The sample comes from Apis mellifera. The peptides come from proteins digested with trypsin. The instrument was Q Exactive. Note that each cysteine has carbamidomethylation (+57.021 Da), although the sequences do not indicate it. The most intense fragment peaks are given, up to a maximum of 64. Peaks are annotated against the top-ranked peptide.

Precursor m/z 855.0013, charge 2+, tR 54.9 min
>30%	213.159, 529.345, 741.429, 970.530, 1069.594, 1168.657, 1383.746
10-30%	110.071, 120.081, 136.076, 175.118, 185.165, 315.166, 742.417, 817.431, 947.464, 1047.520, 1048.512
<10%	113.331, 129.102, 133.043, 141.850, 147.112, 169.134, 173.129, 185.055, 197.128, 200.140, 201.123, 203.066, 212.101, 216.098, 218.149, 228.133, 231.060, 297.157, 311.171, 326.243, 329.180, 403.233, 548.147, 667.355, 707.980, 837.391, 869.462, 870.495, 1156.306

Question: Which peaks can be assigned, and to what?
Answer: {"175.118": "y1+", "529.345": "y4+", "741.429": "y6+", "970.530": "y8+", "1069.594": "y9+", "1168.657": "y10+", "1383.746": "y12+", "213.159": "b2+", "326.243": "b3+", "185.165": "a2+", "173.129": "internal IS-CO", "200.140": "internal QV-CO", "201.123": "internal IS", "216.098": "internal SQ", "228.133": "internal QV", "297.157": "internal SQV-H2O", "311.171": "internal ISQ-H2O", "315.166": "internal SQV", "329.180": "internal ISQ"}

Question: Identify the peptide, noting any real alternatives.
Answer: VIISQVVTQPDLIQR [99%]

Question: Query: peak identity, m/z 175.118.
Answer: Peak at m/z 175.118, assigned y1+: the last residue (R), charge 1+.

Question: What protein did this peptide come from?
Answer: Protein transport protein Sec31A (LOC409968, A0A7M7GQS4), residues 413 to 427.

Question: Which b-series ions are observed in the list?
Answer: b2 and b3.